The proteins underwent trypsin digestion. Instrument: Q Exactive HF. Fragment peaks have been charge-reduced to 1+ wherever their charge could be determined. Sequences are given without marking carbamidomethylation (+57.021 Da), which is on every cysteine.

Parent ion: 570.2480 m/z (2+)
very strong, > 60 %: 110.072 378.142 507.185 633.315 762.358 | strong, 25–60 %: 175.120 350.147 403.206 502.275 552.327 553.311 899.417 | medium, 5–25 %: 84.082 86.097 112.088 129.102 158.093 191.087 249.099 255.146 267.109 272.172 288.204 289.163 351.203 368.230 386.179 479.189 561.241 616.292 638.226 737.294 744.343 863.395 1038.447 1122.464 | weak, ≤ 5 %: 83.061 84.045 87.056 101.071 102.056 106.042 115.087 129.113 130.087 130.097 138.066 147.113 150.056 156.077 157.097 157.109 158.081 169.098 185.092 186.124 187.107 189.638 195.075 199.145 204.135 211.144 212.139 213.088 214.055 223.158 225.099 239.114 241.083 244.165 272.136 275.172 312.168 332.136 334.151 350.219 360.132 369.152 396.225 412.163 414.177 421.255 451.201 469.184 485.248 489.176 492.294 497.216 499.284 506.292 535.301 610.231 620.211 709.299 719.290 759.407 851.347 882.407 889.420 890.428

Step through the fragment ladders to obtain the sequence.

With a charge of 2+, the precursor at m/z 570.2480 amounts to 1138.481 Da as a neutral molecule.

Here is the y series, read from the C-terminus and starting from water plus a proton (19.018):
y1 175.120: +156.102 = R
y2 289.163: +114.043 = N
y3 403.206: +114.043 = N
y4 502.275: +99.069 = V
y5 633.315: +131.040 = M
y6 762.358: +129.043 = E
y7 899.417: +137.059 = H
Last y ion to MH+: 240.07 = an open gap

b series, read from the N-terminus, starting from a proton (1.007):
b ion 241.083: +240.076 = an open gap
b ion 378.142: +137.059 = H
b ion 507.185: +129.043 = E
b ion 638.226: +131.041 = M
b ion 737.294: +99.068 = V
Remaining mass between the last b ion and MH+ - H2O: 384.18 = an open gap

Together the steps give (240.076 Da)HEMVNNR, with each open stretch written as its mass.

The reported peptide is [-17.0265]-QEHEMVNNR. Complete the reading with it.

Gap 240.076 -> [-17.0265]-QE (240.075)
Total: 1138.483 Da calculated, 1138.481 Da from the precursor.

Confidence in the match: 0.99
Assigned peaks: a1 at 84.045, imm(N) at 87.056, imm(Q) at 101.071, imm(E) at 102.056, imm(H) at 110.072, imm(R-NH3) at 112.088, imm(R) at 129.113, y1-H2O at 157.109, y1-NH3 at 158.093, y1 at 175.120, a2 at 213.088, int(EH-CO) at 239.114, b2 at 241.083, int(EH-H2O) at 249.099, int(EH) at 267.109, y2-NH3 at 272.136, y2 at 289.163, a3 at 350.147, b3-H2O at 360.132, b6(2+) at 369.152, b3 at 378.142, y3-NH3 at 386.179, y3 at 403.206, a4 at 479.189, y4-NH3 at 485.248, b4-H2O at 489.176, int(HEMV) at 497.216, y4 at 502.275, b4 at 507.185, precursor-H2O(2+) at 561.241, a5 at 610.231, y5-NH3 at 616.292, b5-H2O at 620.211, y5 at 633.315, b5 at 638.226, a6 at 709.299, b6-H2O at 719.290, b6 at 737.294, y6-H2O at 744.343, y6 at 762.358, y7 at 899.417